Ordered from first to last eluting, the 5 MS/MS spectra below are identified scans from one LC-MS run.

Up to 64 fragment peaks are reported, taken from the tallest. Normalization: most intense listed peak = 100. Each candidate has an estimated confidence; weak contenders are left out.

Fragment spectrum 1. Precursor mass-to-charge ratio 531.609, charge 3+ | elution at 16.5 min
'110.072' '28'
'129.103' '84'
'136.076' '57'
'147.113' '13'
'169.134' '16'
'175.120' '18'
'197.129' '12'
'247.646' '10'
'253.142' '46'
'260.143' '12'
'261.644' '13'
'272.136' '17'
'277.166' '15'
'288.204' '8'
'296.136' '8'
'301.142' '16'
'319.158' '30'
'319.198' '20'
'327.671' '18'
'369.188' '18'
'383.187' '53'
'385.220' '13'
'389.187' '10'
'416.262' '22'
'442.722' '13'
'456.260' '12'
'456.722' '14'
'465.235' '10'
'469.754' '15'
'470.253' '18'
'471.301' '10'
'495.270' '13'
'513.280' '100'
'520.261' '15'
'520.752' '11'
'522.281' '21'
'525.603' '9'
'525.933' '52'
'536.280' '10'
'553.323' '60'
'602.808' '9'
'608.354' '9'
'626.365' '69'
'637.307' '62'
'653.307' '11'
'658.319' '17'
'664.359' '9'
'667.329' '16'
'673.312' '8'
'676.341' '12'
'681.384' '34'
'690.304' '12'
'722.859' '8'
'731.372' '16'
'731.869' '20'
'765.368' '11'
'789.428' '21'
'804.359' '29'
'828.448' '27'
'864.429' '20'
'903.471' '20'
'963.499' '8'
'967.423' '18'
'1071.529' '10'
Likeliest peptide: RDLHDQFQHQLR (firm, 99%)
Formula: C68H105N25O20
Cleavages seen: 10 of 11
Source protein: Vacuolar protein sorting-associated protein 11 homolog (VPS11, Q9H270)
Peak labels:
b(5)	637.307
y(4)	553.323
b(6) 2+	383.187
parent-NH3 3+	525.933
y(5)	681.384
b(5) 2+	319.158
Imm-H	110.072
y(6)	828.448
y(3)	416.262
b(4)	522.281
y(1)	175.120
b(2)	272.136
y(4) 2+	277.166
b(7) 2+	456.722
b(4) 2+	261.644
b(3)	385.220
b(10) 2+	653.307
b(6)	765.368
b(8) 2+	520.752
y(8)	1071.529
y(5)-NH3	664.359
parent-H2O 3+	525.603
y(2)	288.204

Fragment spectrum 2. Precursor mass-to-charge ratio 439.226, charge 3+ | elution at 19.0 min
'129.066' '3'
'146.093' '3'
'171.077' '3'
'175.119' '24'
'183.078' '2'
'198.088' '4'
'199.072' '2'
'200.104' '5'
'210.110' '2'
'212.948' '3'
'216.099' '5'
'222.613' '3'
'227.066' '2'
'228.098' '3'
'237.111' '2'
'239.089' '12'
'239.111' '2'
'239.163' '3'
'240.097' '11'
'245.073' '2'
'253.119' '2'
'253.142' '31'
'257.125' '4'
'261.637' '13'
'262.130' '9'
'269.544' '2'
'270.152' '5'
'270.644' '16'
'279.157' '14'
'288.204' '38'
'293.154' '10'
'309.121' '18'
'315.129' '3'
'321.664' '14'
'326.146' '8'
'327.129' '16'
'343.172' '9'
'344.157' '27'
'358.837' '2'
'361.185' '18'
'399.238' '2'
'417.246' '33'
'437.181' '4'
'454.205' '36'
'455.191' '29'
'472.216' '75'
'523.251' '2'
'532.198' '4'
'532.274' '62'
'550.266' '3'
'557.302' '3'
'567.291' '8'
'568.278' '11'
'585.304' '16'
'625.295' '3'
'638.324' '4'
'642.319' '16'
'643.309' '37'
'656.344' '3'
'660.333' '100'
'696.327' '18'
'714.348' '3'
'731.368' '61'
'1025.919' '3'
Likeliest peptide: QSQQIAQDELR (firm, 99%)
Formula: C53H90N18O21
Cleavages seen: 9 of 10
Source protein: Vacuolar protein sorting-associated protein 11 homolog (VPS11, Q9H270)
Peak labels:
y(5)	660.333
b(4)	472.216
y(4)	532.274
y(6)	731.368
y(2)	288.204
y(5)-NH3	643.309
b(4)-H2O	454.205
y(3)	417.246
b(4)-NH3	455.191
b(3)	344.157
y(1)	175.119
b(3)-NH3	327.129
b(5)	585.304
y(5)-H2O	642.319
y(5)-H2O 2+	321.664
b(5)-NH3	568.278
b(5)-H2O	567.291
b(3)-H2O	326.146
AQ internal	200.104
b(2)	216.099
QQ internal	257.125
b(6)-H2O	638.324
b(2)-H2O	198.088
a(5)	557.302
y(6)-NH3	714.348
b(6)	656.344
AQD internal	315.129
y(3)-H2O	399.238
b(2)-NH3	199.072

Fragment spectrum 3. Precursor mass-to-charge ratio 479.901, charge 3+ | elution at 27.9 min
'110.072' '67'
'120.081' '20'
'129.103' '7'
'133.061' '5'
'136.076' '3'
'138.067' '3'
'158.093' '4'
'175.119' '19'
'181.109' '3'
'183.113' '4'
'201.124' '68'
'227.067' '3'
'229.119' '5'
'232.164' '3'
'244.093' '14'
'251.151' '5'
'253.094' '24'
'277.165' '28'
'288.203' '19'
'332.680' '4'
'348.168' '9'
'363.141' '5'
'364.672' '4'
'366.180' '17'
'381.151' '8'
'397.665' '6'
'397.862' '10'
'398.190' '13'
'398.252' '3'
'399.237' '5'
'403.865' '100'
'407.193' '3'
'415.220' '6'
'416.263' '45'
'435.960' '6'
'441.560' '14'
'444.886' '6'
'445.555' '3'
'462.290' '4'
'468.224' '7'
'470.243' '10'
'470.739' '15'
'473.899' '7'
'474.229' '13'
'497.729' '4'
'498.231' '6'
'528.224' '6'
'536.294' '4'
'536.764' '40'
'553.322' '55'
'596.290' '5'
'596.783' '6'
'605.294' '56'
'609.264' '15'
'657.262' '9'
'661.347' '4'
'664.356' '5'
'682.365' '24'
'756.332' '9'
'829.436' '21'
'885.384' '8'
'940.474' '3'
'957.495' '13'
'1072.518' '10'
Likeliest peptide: DLHDQFQ[+0.9840]HQLR (firm, 99%)
Formula: C62H92N20O20
Cleavages seen: 10 of 10
Source protein: Vacuolar protein sorting-associated protein 11 homolog (VPS11, Q9H270)
Peak labels:
y(9) 3+	403.865
a(2)	201.124
Imm-H	110.072
y(9) 2+	605.294
y(4)	553.322
y(3)	416.263
y(8) 2+	536.764
y(4) 2+	277.165
HD internal	253.094
y(5)	682.365
y(6)	829.436
Imm-F	120.081
y(1)	175.119
y(2)	288.203
b(3)	366.180
y(7)-NH3 2+	470.739
b(5)	609.264
DQ internal	244.093
y(10) 3+	441.560
parent-NH3 3+	474.229
y(7)	957.495
y(8)	1072.518
b(6)	756.332
b(3)-H2O	348.168
HDQ internal	381.151
b(7)	885.384
parent-H2O 3+	473.899
y(9)-NH3 2+	596.783
y(6) 2+	415.220
HDQF internal	528.224
y(3)-NH3	399.237
LH internal	251.151
y(9)-H2O 2+	596.290
b(2)	229.119
y(1)-NH3	158.093
y(4)-NH3	536.294
y(7)-NH3	940.474
y(3)-H2O	398.252

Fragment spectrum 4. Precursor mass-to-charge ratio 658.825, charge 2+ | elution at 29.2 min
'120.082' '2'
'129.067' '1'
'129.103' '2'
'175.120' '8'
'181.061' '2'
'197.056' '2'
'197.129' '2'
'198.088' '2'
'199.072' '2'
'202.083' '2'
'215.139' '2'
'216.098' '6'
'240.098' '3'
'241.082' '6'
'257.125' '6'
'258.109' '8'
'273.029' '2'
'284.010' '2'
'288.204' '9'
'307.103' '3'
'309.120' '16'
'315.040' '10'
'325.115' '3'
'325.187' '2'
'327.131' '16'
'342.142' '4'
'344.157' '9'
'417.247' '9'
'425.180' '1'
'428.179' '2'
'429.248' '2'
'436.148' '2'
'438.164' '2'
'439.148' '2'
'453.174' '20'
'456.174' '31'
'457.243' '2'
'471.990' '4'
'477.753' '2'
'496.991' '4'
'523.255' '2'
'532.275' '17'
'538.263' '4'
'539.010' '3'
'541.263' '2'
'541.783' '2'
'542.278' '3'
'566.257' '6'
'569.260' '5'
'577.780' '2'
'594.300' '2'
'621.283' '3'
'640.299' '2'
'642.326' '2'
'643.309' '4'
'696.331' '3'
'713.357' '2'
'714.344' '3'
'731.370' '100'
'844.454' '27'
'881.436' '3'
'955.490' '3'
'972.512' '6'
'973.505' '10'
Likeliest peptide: QSQQ[+0.9840]IAQDELR (good, 85%) or QSQ[+0.9840]QIAQDELR (speculative, 15%)
Formula: C53H89N17O22
Cleavages seen: 8 of 10
Source protein: Vacuolar protein sorting-associated protein 11 homolog (VPS11, Q9H270)
Peak labels (top candidate):
y(6)	731.370
b(4)-NH3	456.174
y(7)	844.454
y(4)	532.275
b(3)-NH3	327.131
y(8)	973.505
b(3)	344.157
y(3)	417.247
y(2)	288.204
y(1)	175.120
QQ[+0.9840] internal	258.109
b(2)	216.098
b(5)-NH3	569.260
y(5)-NH3	643.309
y(8)-H2O	955.490
y(6)-NH3	714.344
y(9)-H2O 2+	542.278
y(5)-H2O	642.326
b(6)-NH3	640.299
b(2)-H2O	198.088
b(2)-NH3	199.072
y(6)-H2O	713.357

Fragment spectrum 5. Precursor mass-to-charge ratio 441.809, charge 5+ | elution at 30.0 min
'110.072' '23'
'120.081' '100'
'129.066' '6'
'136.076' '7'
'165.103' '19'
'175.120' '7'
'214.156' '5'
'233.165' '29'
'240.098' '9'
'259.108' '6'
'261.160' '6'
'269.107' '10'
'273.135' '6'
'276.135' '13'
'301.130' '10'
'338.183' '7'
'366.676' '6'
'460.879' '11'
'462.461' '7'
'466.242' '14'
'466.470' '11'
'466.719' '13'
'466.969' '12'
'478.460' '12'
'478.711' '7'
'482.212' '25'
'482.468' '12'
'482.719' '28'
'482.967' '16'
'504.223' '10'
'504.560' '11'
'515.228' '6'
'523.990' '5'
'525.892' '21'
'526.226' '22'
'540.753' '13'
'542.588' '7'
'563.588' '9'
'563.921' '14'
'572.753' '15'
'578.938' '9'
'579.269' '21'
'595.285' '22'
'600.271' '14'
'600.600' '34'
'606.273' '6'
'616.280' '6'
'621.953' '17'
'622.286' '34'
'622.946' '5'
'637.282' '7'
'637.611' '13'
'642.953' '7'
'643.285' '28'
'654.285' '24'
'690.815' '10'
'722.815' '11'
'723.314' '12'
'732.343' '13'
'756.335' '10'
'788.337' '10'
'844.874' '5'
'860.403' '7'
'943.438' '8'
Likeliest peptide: LFQQIMHYHM[+15.9949]QHEQYR (firm, 99%)
Formula: C98H141N29O26S2
Cleavages seen: 14 of 15
Source protein: Vacuolar protein sorting-associated protein 11 homolog (VPS11, Q9H270)
Peak labels:
Imm-F	120.081
y(9)-CH4SO 2+	622.286
a(2)	233.165
y(10) 3+	482.212
y(9) 2+	654.285
Imm-H	110.072
y(11) 3+ isotope	526.226
y(4)	595.285
y(11) 3+	525.892
y(8) 2+	572.753
y(12) 3+ isotope	563.921
y(3)	466.242
y(5)	732.343
y(8)-CH4SO 2+	540.753
FQ internal	276.135
y(10) 2+ isotope	723.314
y(10) 2+	722.815
HY internal	301.130
y(11)-CH4SO 2+	756.335
MH internal	269.107
y(10)-CH4SO 2+	690.815
y(7) 2+	504.223
y(11) 2+	788.337
y(12) 3+	563.588
y(7)-CH4SO	943.438
y(2)	338.183
y(1)	175.120
y(6)	860.403
Imm-Y	136.076
y(5) 2+	366.676
y(13) 3+	606.273
HY-CO internal	273.135
b(2)	261.160
y(12) 2+	844.874

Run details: Taxonomy: Homo sapiens. Proteins were digested with trypsin. Fragmentation was done with HCD.